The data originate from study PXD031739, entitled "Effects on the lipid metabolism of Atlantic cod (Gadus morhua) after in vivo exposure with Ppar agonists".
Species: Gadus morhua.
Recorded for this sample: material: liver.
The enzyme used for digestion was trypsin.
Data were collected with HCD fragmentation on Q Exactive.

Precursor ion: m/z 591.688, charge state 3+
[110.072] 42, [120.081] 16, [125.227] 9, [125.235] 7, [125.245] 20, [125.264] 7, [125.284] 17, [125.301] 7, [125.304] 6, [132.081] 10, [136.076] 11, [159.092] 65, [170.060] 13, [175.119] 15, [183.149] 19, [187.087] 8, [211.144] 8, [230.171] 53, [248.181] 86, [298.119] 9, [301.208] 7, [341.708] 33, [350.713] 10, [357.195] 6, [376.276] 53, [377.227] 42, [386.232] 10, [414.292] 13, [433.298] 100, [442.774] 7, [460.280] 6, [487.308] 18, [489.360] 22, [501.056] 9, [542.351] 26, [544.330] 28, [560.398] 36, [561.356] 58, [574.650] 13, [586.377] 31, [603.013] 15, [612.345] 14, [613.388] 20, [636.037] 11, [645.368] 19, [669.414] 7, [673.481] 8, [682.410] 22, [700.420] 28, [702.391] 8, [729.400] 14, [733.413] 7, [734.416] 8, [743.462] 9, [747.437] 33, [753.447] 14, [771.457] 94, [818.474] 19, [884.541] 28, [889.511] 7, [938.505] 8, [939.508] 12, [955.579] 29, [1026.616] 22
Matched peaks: 159.092 W immonium | 230.171 cleaved tag | 301.208 b1 | 376.276 y1 | 414.292 b2 | 433.298 y2 | 542.351 b3 | 544.330 y3-NH3 | 561.356 y3 | 613.388 b4 | 682.410 b5-H2O | 700.420 b5 | 743.462 a6 | 747.437 y4 | 753.447 b6-H2O | 771.457 b6 | 818.474 y5 | 884.541 b7 | 889.511 y6 | 955.579 b8 | 1026.616 b9
Possible peptides: {"[+229.1629]-ALQASALAAWQGK[+229.1629]": "almost certain"}
Mods: a TMT 6/10/11-plex tag on the N-terminus and a TMT 6/10/11-plex tag on K13; Bonds covered: 12 of 12; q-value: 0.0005; Protein: Fructose-bisphosphate aldolase (aldob, A0A8C5BGC0); Protein positions: 373-385; Measured neutral mass: 1772.042 Da; Residues the ladder does not order: none
Probably co-isolated: [+229.1629]-GTVVM[+15.9949]VPLWVMHR, 3+, precursor 590.66. Ions: 175.119 y1 | 487.308 b3 | 586.377 b4 | 733.413 b5 | 938.505 y7